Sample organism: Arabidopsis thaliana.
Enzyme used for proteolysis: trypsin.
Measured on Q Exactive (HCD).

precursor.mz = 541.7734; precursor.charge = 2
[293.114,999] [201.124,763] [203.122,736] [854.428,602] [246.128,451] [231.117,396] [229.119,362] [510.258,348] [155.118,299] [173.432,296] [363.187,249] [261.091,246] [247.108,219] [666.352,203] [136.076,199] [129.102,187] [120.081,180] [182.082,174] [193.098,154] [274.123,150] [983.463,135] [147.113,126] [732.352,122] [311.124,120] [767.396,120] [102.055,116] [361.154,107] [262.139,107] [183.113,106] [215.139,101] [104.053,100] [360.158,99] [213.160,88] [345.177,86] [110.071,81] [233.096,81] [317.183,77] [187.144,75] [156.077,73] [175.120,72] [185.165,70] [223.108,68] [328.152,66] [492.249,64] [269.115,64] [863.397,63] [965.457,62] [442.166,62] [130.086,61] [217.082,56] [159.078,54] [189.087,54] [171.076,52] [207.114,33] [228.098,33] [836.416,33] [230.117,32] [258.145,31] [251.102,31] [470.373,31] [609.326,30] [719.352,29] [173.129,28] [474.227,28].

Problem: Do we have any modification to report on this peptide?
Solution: No, none.

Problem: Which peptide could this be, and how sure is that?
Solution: VESTGVFTDK (99%)

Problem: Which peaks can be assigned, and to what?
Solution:
102.055: immonium E
120.081: immonium F
129.102: y1-H2O
130.086: y1-NH3
147.113: y1
201.124: a2
229.119: b2
258.145: TGV internal
262.139: y2
345.177: y3-H2O
363.187: y3
474.227: b5
492.249: y4-H2O
510.258: y4
609.326: y5
666.352: y6
767.396: y7
836.416: y8-H2O
854.428: y8
965.457: y9-H2O
983.463: y9